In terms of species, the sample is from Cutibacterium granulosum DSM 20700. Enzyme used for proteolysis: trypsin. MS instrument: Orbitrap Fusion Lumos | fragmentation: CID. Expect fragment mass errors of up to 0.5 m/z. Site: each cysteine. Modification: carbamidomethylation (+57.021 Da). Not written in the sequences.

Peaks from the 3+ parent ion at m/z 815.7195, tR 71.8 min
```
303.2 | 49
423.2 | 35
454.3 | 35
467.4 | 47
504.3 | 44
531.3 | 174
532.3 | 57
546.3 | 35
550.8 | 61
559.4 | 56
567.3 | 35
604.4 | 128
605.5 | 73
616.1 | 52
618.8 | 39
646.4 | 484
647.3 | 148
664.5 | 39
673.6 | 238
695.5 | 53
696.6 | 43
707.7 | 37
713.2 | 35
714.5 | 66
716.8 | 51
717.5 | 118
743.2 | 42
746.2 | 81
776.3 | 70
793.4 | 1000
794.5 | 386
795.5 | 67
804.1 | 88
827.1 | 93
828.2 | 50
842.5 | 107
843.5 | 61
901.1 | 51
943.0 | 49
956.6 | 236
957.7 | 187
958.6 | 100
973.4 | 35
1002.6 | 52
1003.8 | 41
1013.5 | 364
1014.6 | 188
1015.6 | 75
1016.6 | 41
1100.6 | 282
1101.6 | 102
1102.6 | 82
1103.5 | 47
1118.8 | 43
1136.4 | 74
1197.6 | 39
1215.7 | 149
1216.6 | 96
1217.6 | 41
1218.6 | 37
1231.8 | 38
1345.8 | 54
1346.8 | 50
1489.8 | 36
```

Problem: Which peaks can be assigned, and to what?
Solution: y(2) = 303.2, b(5) = 467.4, y(4) = 531.3, y(4) isotope = 532.3, b(10)^2+ = 559.4, y(5) = 646.4, y(5) isotope = 647.3, b(12)^2+ = 673.6, b(7) = 695.5, y(6) = 793.4, y(6) isotope = 794.5, b(15)^2+ = 827.1, b(8) = 842.5, b(8) isotope = 843.5, y(7) = 956.6, b(9) = 1002.6, b(9) isotope = 1003.8, y(8) = 1013.5, y(8) isotope = 1014.6, y(9) = 1100.6, y(9) isotope = 1101.6, y(10)-H2O = 1197.6, y(10) = 1215.7, y(10) isotope = 1216.6, b(12) = 1345.8, b(12) isotope = 1346.8, b(14) = 1489.8

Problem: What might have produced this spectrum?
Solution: KPLGADLFCDLDSGYFDDLQR
ID confidence: 0.99
Close rivals: none in contention